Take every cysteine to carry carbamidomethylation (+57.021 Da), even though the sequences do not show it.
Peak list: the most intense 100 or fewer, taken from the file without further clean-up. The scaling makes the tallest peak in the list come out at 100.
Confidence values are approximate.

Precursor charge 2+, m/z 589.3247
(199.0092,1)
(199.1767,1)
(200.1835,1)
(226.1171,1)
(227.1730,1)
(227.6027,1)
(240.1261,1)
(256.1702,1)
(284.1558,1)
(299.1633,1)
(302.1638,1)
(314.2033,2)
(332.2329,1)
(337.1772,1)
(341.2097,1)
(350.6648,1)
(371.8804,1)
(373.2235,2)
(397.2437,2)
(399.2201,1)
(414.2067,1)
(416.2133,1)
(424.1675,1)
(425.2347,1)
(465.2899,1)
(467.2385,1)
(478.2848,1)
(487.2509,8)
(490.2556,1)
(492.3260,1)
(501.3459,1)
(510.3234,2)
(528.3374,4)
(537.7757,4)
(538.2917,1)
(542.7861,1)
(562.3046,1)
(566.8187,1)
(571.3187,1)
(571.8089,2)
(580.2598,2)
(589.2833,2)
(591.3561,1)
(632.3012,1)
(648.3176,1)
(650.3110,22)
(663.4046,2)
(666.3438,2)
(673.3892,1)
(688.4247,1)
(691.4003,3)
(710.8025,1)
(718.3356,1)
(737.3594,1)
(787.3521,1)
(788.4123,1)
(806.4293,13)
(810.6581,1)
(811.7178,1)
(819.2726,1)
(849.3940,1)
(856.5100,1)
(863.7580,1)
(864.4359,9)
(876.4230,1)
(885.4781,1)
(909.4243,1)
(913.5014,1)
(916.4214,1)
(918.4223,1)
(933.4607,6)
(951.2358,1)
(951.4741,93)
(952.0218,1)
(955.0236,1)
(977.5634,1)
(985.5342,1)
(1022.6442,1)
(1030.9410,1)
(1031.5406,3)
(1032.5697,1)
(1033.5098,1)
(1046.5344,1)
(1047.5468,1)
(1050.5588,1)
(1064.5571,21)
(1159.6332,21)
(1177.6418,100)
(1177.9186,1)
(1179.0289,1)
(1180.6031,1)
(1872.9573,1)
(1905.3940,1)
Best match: LLSK(hib)YDPQK, probability 90%
Modifications: hydroxyisobutyrylation on K4 | Calculated mass: 1176.6390 Da | Share of listed intensity explained: 79% | Bonds covered: 7 of 8 | From protein: Calponin-2 (Cnn2, Q08093) | Order not fixed by the main ion series: P7-Q8
Fragment annotation: 487.25 is y4, 650.31 is y5 +Y, 864.44 is y6 +K(hib), 951.47 is y7 +S, 1064.56 is y8 +L, 227.17 is b2 +LL, 314.20 is b3 +S, 528.34 is b4 +K(hib), 691.40 is b5 +Y, 806.43 is b6 +D, 1031.54 is b8 +PQ, 632.30 is y5-H2O, 933.46 is y7-H2O, 467.24 is y7-H2O++, 1046.53 is y8-H2O, 1047.55 is y8-NH3, 510.32 is b4-H2O, 673.39 is b5-H2O, 788.41 is b6-H2O, 885.48 is b7-H2O, 199.18 is a2, 663.40 is a5, 1177.64 is precursor, 226.12 is internal-PQ, 580.26 is internal-SK(hib)YD

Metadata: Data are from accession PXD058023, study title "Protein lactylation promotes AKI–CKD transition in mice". The analysed material came from Mus musculus. The sample: material: kidney. Proteolytic enzyme: trypsin. Instrument for these spectra: timsTOF Pro. The peak lists were processed by MaxQuant, which moves fragments of known charge to their 1+ m/z.